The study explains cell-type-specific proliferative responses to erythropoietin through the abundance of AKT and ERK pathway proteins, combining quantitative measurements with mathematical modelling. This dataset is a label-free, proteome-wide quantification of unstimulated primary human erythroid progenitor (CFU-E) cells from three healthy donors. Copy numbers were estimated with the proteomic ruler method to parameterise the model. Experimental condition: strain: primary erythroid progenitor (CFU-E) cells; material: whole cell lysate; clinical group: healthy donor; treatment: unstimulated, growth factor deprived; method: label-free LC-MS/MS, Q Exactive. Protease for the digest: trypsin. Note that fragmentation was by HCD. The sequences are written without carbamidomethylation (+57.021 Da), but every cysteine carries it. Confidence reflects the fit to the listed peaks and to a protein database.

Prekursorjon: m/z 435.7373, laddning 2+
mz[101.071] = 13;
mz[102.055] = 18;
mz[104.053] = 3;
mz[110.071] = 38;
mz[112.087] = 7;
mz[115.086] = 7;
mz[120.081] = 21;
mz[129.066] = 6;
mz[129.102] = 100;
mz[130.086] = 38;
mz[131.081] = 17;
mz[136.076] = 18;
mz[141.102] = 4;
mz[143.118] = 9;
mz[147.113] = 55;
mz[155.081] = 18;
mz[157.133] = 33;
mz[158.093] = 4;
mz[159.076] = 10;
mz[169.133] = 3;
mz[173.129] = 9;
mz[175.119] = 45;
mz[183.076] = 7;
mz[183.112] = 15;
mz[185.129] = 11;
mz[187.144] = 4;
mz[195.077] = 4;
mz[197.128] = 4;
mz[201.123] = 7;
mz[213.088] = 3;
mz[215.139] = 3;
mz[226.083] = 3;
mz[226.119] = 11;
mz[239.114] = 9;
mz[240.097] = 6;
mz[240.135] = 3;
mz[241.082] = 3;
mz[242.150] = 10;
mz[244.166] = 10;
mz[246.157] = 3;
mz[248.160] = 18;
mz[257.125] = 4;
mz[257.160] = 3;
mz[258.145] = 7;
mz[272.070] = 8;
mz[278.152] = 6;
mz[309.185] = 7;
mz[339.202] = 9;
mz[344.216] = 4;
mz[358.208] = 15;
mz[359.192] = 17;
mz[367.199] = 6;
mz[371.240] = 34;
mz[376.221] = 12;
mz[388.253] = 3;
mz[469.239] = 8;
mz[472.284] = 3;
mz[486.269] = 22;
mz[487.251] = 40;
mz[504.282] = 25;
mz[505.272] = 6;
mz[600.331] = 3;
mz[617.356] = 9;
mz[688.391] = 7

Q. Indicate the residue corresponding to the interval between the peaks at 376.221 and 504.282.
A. The step is 128.061; glutamine (Q) has residue mass 128.059 and matches it.

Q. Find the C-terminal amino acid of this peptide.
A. Lysine, i.e. K.

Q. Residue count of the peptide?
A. Its length is 8 residues.

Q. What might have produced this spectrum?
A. {"(pyro)-QAALQQTK": 0.99}

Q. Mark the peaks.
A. 147.113 -> y1; 248.160 -> y2; 376.221 -> y3; 504.282 -> y4; 617.356 -> y5; 309.185 -> y5(2+); 688.391 -> y6; 183.076 -> b2; 367.199 -> b4; 129.102 -> y1-H2O; 130.086 -> y1-NH3; 358.208 -> y3-H2O; 359.192 -> y3-NH3; 486.269 -> y4-H2O; 487.251 -> y4-NH3; 600.331 -> y5-NH3; 155.081 -> a2; 226.119 -> a3; 339.202 -> a4; 101.071 -> Q immonium